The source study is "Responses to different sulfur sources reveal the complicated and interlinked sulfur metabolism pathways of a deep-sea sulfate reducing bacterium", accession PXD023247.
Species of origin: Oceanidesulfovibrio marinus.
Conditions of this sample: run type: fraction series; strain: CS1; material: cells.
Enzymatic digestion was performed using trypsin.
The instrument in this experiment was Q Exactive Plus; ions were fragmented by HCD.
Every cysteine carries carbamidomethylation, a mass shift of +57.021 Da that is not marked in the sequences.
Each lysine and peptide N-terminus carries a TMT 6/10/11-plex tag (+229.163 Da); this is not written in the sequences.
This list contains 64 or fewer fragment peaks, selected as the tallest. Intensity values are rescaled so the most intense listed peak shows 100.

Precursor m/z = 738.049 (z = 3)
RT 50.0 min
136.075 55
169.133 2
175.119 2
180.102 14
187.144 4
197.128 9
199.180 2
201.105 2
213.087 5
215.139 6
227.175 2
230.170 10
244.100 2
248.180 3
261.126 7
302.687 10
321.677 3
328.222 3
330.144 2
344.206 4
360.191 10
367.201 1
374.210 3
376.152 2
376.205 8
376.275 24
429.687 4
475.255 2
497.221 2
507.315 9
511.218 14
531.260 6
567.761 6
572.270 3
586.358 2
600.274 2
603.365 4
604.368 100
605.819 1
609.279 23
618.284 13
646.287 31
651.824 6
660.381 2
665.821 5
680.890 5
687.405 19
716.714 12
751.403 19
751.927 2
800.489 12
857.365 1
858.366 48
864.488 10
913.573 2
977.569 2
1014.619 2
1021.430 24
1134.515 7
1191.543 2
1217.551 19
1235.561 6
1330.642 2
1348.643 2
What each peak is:
y1 +K	376.275
y2 +M	507.315
y3 +P	604.368
y3(2+)	302.687
y4 +M(ox)	751.403
y4(2+)	376.205
y5 +I	864.488
y6 +I	977.569
b3 +GED	531.260
b4 +D	646.287
b6 +PD	858.366
b7 +Y	1021.430
b8 +L	1134.515
b9 +T	1235.561
b10 +I	1348.643
y3-H2O	586.358
y4-CH4SO	687.405
y4-CH4SO(2+)	344.206
y5-CH4SO	800.489
y6-CH4SO	913.573
y7-CH4SO	1014.619
b9-H2O	1217.551
b10-H2O	1330.642
prec-CH4SO(3+)	716.714
LT-CO internal	187.144
LT-H2O internal	197.128
II-CO internal	199.180
DP internal	213.087
LT internal	215.139
II internal	227.175
IM(ox) internal	261.126
LTI internal	328.222
IIM(ox) internal	374.210
PDY internal	376.152
TIIM(ox) internal	475.255
immonium Y	136.075
whole tag	230.170
Peptide matches:
- GEDDPDYLTIIM(ox)PMK (secure)
Calculated mass: 2211.1209 Da
Cleavages seen: 11 of 14
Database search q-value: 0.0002
Source protein: Beta sliding clamp (DQK91_03980, A0A6P1ZNG6)
Residues: 362-376
Protein's organism: Oceanidesulfovibrio marinus
Measured neutral mass: 2211.125 Da